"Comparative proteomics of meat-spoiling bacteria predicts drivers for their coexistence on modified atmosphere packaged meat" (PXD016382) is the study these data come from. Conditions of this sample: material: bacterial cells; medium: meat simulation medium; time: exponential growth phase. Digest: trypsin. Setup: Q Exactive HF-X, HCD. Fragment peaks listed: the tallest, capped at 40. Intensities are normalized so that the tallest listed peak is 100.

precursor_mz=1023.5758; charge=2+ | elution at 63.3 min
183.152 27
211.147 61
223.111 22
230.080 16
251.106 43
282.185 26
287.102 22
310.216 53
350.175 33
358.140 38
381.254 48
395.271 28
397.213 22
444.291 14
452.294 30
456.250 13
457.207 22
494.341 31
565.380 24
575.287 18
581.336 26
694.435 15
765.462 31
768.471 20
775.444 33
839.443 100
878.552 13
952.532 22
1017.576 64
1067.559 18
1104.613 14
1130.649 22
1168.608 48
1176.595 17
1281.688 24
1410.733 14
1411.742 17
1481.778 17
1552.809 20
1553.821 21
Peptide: ALPLVAAEITDIPVM[+15.9949]VYSK [99%]
Modified residues: oxidation on M15; Theoretical neutral mass: 2045.1119 Da; Mass error: +12.3 ppm; Share of listed intensity explained: 62%; Cleavages seen: 11 of 18; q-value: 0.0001; Observed mass: 2045.137 Da
Peak labels:
282.185  b3
310.216  internal PLV
350.175  internal VYS
381.254  internal PLVA
395.271  b4
397.213  y3
452.294  internal PLVAA
494.341  b5
565.380  b6
581.336  internal PLVAAE
765.462  b8
775.444  y7-CH4SO
839.443  y7
878.552  b9
952.532  y8
1067.559  y9
1104.613  y10-CH4SO
1168.608  y10
1281.688  y11
1410.733  y12
1411.742  y12 isotope
1481.778  y13
1552.809  y14
1553.821  y14 isotope